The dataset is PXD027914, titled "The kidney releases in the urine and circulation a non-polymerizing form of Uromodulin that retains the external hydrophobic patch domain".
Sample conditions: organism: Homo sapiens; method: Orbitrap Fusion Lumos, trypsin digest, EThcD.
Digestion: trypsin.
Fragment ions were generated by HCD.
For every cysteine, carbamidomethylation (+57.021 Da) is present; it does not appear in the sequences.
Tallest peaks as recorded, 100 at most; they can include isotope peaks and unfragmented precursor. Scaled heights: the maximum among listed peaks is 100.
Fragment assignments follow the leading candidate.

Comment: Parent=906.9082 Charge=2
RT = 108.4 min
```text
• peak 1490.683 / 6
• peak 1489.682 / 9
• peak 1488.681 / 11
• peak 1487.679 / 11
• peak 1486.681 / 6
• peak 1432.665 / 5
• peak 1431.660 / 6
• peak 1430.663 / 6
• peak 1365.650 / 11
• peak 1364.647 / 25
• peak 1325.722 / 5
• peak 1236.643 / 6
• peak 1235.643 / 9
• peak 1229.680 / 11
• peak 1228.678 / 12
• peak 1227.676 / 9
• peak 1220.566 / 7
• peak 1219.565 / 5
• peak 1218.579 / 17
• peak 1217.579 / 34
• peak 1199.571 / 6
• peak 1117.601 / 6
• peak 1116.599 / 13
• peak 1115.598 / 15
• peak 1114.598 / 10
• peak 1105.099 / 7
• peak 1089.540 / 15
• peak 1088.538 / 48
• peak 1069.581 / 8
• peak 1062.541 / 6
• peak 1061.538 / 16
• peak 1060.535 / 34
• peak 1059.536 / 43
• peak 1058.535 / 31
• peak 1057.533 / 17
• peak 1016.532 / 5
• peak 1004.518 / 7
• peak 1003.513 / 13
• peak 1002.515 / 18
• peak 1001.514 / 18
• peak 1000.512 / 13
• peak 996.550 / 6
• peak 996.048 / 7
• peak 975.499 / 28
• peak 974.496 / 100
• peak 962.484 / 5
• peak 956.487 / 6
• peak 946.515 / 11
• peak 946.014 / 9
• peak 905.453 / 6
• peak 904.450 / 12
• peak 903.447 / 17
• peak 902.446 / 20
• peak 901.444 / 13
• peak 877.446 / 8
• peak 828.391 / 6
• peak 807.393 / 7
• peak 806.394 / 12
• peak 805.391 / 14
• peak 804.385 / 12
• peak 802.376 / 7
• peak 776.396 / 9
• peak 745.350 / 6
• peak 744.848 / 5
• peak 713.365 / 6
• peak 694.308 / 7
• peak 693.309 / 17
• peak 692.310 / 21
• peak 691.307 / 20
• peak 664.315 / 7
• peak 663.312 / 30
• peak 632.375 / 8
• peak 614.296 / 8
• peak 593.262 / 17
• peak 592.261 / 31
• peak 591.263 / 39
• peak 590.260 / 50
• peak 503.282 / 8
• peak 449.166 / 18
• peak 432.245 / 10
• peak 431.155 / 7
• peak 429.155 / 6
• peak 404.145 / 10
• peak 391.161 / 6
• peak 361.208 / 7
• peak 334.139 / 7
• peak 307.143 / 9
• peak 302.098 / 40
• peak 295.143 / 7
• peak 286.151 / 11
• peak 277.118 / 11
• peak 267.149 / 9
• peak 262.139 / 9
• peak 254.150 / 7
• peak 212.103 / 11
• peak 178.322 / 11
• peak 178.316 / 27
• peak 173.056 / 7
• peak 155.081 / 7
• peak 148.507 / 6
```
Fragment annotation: 173.056 = b2, 262.139 = y2, 302.098 = b3, 334.139 = internal GEF, 361.208 = y3, 391.161 = internal FEN, 431.155 = b4-H2O, 432.245 = y4, 449.166 = b4, 503.282 = y5, 614.296 = internal PTICAA, 663.312 = y6, 664.315 = y6 isotope, 776.396 = y7, 877.446 = y8, 956.487 = y9-H2O, 974.496 = y9, 975.499 = y9 isotope, 1088.538 = y10, 1089.540 = y10 isotope, 1199.571 = y11-H2O, 1217.579 = y11, 1218.579 = y11 isotope, 1364.647 = y12, 1365.650 = y12 isotope
Candidate peptides: {"DGEFFENPTICAAVDK": "favoured, 75%", "DGEFFENPTLCAAVDK": "outside chance, 25%"}
Measured neutral mass: 1811.802 Da